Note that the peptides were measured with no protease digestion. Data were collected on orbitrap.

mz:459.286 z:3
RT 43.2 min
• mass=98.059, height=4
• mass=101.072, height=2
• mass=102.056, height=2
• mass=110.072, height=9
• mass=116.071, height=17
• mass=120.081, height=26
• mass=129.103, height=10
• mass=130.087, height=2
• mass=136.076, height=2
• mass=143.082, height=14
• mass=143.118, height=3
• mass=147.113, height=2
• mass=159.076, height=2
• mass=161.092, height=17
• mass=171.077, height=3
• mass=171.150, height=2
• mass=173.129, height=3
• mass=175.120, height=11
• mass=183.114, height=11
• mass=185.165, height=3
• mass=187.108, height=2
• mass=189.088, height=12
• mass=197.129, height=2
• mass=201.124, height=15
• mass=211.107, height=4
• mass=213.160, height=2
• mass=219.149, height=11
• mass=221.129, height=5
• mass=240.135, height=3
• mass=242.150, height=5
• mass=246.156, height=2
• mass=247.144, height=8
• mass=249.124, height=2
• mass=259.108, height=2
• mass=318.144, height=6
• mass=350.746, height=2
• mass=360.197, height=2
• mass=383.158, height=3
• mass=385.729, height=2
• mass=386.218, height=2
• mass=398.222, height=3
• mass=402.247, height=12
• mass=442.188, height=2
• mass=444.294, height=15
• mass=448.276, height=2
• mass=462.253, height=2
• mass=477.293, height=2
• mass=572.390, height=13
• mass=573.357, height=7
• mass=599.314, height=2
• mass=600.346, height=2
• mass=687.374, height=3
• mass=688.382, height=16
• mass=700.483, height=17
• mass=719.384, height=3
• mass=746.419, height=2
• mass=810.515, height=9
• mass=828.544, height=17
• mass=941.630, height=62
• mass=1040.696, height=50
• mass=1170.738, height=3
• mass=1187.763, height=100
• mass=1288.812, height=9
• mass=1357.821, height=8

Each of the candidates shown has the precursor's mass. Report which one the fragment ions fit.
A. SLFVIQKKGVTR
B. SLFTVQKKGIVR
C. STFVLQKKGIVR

C, that is, STFVLQKKGIVR.

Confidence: 0.99
Peak annotations: 175.120 -> y1, 444.294 -> y4, 572.390 -> y5, 700.483 -> y6, 350.746 -> y6++, 828.544 -> y7, 941.630 -> y8, 1040.696 -> y9, 1187.763 -> y10, 1288.812 -> y11, 189.088 -> b2, 1170.738 -> y10-NH3, 171.077 -> b2-H2O, 318.144 -> b3-H2O, 161.092 -> a2, 185.165 -> int. VL-CO, 213.160 -> int. VL, 219.149 -> int. FV-CO, 221.129 -> int. TF-CO, 242.150 -> int. LQ, 247.144 -> int. FV, 249.124 -> int. TF, 101.072 -> immonium Q, 120.081 -> immonium F